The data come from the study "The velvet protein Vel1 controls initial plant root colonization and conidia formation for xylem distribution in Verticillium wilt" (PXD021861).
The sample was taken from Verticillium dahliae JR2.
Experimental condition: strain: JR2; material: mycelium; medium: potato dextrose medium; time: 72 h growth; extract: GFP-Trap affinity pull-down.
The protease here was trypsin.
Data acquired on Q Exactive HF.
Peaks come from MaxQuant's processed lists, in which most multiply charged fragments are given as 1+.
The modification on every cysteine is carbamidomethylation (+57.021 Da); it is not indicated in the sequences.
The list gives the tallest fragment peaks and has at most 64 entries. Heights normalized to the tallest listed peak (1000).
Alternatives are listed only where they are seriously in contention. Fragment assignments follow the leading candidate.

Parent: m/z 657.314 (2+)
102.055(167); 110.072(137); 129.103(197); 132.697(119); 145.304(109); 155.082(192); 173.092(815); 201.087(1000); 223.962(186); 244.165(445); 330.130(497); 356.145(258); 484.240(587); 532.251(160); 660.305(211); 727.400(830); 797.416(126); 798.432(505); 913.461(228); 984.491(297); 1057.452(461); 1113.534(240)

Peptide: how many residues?
It contains 12 residues.

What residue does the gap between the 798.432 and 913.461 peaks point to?
The gap equals 115.029 and corresponds to aspartate (D), which has a residue mass of 115.027.

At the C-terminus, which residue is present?
Lysine, written K.

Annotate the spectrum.
immonium E = 102.055 | y1-H2O = 129.103 | a2 = 173.092 | b2 = 201.087 | y2 = 244.165 | b3 = 330.130 | internal PEE = 356.145 | y9-NH3++ = 484.240 | y6 = 727.400 | y7 = 798.432 | y8 = 913.461 | y9 = 984.491 | y10 = 1113.534

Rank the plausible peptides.
1) AEEADAPEEKPK | confident

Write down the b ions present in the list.
b2 and b3.